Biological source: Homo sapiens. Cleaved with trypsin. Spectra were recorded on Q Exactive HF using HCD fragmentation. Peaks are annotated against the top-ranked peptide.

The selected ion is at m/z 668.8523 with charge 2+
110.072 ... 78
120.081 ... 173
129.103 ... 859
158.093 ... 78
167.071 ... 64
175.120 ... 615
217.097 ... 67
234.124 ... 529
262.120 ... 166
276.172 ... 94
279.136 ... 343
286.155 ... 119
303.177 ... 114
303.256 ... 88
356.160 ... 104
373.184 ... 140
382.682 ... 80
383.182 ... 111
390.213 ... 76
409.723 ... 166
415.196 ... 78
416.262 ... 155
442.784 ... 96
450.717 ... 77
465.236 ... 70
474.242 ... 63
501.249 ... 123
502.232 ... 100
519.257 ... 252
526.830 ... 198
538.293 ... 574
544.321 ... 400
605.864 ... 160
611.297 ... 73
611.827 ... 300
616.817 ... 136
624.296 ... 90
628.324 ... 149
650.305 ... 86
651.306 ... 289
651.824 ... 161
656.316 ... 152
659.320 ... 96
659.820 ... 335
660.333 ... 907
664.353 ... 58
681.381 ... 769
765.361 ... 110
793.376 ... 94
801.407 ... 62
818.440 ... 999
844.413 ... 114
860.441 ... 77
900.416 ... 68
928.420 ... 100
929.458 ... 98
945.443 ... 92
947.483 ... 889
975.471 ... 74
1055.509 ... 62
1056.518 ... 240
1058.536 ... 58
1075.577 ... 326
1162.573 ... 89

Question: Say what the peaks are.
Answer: 175.120 -> y1, 303.177 -> y2, 416.262 -> y3, 544.321 -> y4, 681.381 -> y5, 818.440 -> y6, 409.723 -> y6^2, 947.483 -> y7, 474.242 -> y7^2, 1075.577 -> y8, 538.293 -> y8^2, 611.827 -> y9^2, 262.120 -> b2, 390.213 -> b3, 519.257 -> b4, 656.316 -> b5, 793.376 -> b6, 1162.573 -> b9, 158.093 -> y1-NH3, 286.155 -> y2-NH3, 664.353 -> y5-NH3, 801.407 -> y6-NH3, 465.236 -> y7-H2O^2, 373.184 -> b3-NH3, 501.249 -> b4-H2O, 502.232 -> b4-NH3, 234.124 -> a2, 628.324 -> a5, 660.333 -> p-NH3^2, 276.172 -> int. FK, 110.072 -> immonium H, 120.081 -> immonium F

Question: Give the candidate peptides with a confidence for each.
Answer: NFKEHHQLQR 90%